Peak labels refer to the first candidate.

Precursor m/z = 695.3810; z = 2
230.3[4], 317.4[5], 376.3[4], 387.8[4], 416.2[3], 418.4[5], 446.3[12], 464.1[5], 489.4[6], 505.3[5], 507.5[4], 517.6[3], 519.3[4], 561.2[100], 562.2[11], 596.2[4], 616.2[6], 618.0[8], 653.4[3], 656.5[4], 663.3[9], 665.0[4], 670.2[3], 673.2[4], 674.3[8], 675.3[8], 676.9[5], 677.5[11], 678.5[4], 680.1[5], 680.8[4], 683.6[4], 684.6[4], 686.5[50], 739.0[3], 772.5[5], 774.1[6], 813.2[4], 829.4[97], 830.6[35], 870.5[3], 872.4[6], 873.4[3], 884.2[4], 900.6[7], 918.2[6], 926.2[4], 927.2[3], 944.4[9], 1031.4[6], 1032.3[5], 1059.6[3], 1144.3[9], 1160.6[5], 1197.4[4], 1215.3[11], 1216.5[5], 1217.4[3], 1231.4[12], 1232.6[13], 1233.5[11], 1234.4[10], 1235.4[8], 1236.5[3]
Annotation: y(6) 616.2 | y(9) +GGV 829.4 | y(10) +N(deam) 944.4 | b(2) +(tmt)-SE 446.3 | b(3) +N(deam) 561.2 | b(4) +G 618.0 | b(5) +G 675.3 | b(6) +V 774.1 | b(8) +GS 918.2 | b(9) +L 1031.4 | b(10) +L 1144.3 | b(11) +A 1215.3 | b(7)-H2O 813.2 | b(11)-H2O 1197.4 | precursor-H2O^2 686.5 | b(3)+i 562.2 | b(9)+i 1032.3 | b(11)+i 1216.5
Candidate: (tmt)-SEN(deam)GGVGSLLAR
ID confidence: confident, 99%
Molecular formula: C55[13C]4H101N16[15N]O21
Precursor mass error: +0.9 ppm
Explained intensity: 57%
Cleavages seen: 9 of 11
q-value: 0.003
Precursor neutral mass: 1388.747 Da

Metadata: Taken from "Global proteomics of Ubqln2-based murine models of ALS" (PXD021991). Organisms in this study: Homo sapiens and Mus musculus. Sample conditions: material: hippocampus; tmt channels: Ubqln2 knockout and wild type littermates mixed; method: TMT10-plex SPS-MS3, Orbitrap Fusion; fraction: 12. The proteins had been digested by trypsin. Fragmentation technique: CID. MS2 resolution: low (0.5 m/z tolerance).